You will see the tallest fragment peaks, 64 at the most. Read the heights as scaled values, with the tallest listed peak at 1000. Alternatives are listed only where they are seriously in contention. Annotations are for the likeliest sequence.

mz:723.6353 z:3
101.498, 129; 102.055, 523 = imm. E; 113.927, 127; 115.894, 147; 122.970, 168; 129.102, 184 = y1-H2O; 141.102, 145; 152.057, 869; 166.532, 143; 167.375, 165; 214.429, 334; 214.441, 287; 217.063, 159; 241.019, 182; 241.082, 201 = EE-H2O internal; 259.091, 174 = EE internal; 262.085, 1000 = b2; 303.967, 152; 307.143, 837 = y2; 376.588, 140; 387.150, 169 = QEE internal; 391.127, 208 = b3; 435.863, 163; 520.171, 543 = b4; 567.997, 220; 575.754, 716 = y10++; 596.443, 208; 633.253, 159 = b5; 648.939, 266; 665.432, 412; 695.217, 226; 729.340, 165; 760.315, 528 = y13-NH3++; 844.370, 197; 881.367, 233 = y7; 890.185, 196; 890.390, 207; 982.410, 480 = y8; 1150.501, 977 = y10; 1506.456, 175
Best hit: M[+15.9949]NEEIQEEPATSEDKDC[+57.0215]K
Confidence: fairly high
Error: -2.1 ppm | Backbone bonds with an ion: 8 of 17 | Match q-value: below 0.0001 | Protein match: Ankyrin-2 (Ank2, Q8C8R3) | Taxon: Mus musculus | Measured neutral mass: 2167.884 Da | Order not fixed by the main ion series: M1-N2, Q6-E8, P9-A10, S12-D16, C17-K18

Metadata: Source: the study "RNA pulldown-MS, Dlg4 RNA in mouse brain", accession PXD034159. The origin of the sample is Mus musculus. Conditions of this sample: material: brain lysate; extract: RNA pulldown eluate (biotin elution). The proteins underwent trypsin digestion. Instrument = Q Exactive HF.